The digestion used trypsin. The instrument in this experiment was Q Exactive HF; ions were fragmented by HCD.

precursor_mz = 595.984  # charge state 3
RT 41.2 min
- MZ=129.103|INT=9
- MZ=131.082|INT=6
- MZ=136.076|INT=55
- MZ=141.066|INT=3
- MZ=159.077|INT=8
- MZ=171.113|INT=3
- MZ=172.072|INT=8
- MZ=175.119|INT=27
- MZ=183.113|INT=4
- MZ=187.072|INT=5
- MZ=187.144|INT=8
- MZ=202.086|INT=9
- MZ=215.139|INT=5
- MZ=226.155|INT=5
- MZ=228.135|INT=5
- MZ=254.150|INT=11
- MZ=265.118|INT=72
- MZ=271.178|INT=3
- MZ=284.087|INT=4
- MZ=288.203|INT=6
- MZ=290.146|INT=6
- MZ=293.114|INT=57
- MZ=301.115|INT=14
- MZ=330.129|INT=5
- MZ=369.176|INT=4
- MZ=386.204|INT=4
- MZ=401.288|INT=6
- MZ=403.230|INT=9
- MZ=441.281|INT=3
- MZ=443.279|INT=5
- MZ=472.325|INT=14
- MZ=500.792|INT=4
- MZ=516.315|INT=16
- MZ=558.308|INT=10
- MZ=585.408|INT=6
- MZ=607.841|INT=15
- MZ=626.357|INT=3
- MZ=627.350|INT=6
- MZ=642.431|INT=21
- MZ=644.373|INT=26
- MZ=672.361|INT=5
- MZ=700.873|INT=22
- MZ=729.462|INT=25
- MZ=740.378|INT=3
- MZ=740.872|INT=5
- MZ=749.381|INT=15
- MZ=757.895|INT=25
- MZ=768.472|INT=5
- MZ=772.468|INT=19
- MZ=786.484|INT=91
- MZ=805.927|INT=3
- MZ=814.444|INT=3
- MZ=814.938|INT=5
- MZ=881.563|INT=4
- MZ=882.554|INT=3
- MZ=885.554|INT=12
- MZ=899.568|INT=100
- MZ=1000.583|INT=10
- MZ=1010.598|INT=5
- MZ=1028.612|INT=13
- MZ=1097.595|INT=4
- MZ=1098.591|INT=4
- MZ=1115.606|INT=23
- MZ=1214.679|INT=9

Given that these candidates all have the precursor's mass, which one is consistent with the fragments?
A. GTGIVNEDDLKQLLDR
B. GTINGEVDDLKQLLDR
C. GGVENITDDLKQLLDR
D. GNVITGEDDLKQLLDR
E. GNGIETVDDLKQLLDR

Select B (GTINGEVDDLKQLLDR).

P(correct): 0.99
Labelled peaks: a2 (131.082), b2-H2O (141.066), b2 (159.077), y1 (175.119), b3-H2O (254.150), y2 (290.146), internal NGE (301.115), internal VDD (330.129), b4-NH3 (369.176), b4 (386.204), y3 (403.230), y7++ (443.279), y8++ (500.792), y4 (516.315), y9++ (558.308), y10++ (607.841), y5-H2O (626.357), y5-NH3 (627.350), y5 (644.373), y11++ (672.361), y12++ (700.873), y13-NH3++ (749.381), y13++ (757.895), y6 (772.468), y14-NH3++ (805.927), y14++ (814.444), y14++ isotope (814.938), y7 (885.554), y8 (1000.583), y9-H2O (1097.595), y9-H2O isotope (1098.591), y9 (1115.606), y10 (1214.679)
Probably mixed in: YELGSGLAILR (2+), giving y2 (288.203), b2 (293.114), y3 (401.288), y4 (472.325), y5 (585.408), y6 (642.431), y7 (729.462), y8 (786.484), y9 (899.568), y10 (1028.612)